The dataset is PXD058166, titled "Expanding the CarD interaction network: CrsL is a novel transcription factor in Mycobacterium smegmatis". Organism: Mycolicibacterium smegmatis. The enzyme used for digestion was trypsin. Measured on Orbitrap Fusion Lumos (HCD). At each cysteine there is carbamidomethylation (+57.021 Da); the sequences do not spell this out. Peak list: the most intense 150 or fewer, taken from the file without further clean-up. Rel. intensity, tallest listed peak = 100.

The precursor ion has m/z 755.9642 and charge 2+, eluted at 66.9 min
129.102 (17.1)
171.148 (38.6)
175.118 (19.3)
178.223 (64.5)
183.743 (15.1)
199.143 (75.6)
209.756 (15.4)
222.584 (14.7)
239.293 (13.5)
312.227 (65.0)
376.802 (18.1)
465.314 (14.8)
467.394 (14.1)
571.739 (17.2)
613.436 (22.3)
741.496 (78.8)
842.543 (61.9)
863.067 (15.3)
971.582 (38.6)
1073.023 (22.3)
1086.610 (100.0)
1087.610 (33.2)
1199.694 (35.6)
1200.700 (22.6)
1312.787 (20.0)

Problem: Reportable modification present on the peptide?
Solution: Modifications to report: none.

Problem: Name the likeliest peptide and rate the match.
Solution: VVLLDETGAVLLLR
Conf.: 99%

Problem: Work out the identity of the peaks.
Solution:
171.148: a2
175.118: y1
199.143: b2
312.227: b3
613.436: y5
741.496: y7
842.543: y8
971.582: y9
1086.610: y10
1087.610: y10 13C
1199.694: y11
1200.700: y11 13C
1312.787: y12

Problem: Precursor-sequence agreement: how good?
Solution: Calc. m/z 755.9638, error +0.5 ppm.

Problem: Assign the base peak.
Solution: m/z 1086.610 is assigned as y10, that is, the last 10 residues (DETGAVLLLR), charge 1+.

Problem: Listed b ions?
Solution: b2 and b3.

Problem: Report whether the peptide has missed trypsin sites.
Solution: None.